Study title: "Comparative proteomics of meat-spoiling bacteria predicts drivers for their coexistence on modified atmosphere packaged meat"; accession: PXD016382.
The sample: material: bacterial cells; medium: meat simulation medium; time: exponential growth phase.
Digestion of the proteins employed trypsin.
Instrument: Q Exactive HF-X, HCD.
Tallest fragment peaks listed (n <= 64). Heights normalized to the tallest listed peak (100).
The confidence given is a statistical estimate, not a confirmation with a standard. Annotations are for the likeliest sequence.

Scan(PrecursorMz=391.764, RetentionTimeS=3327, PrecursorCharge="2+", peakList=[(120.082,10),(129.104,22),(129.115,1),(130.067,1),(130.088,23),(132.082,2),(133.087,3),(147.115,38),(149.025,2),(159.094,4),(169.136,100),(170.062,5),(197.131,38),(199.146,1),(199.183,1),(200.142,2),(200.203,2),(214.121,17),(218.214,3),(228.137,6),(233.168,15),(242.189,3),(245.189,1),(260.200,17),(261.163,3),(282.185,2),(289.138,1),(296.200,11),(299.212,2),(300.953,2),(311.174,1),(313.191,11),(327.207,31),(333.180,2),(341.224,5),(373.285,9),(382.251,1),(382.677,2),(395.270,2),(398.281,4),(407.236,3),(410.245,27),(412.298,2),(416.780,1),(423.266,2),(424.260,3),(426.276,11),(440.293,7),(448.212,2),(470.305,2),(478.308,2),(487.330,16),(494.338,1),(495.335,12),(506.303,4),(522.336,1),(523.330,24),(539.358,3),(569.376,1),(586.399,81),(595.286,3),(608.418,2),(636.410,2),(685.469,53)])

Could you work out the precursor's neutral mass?
781.513 Da [(m/z − 1.00728) × 2].

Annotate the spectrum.
147.12 y1+ +K
260.20 y2+ +L
373.29 y3+ +L
487.33 y4+ +N
586.40 y5+ +V
685.47 y6+ +V
197.13 b2+ +PV
296.20 b3+ +V
410.25 b4+ +N
523.33 b5+ +L
636.41 b6+ +L
129.10 y1-H2O+
130.09 y1-NH3+
242.19 y2-H2O+
470.31 y4-NH3+
569.38 y5-NH3+
506.30 b5-NH3+
169.14 a2+
382.25 a4+
495.34 a5+
608.42 a6+
199.15 internal VV
200.14 internal NL-CO
214.12 internal VN
228.14 internal NL
313.19 internal VVN
327.21 internal VNL
341.22 internal NLL
426.28 internal VVNL
440.29 internal VNLL

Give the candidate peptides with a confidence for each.
PVVNLLK (very strong)

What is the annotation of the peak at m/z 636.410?
You are looking at b6+ at m/z 636.410, which corresponds to the first 6 residues (PVVNLL), charge 1+.

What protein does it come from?
DNA gyrase subunit A (gyrA, A0AB35FYR5, Leuconostoc gelidum), residues 585 to 591; number of other genes with the same peptide: 1.

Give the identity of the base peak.
m/z 169.136 is labelled a2+, which refers to the first 2 residues (PV), charge 1+, minus CO.

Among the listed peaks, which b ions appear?
b2, b3, b4, b5 and b6.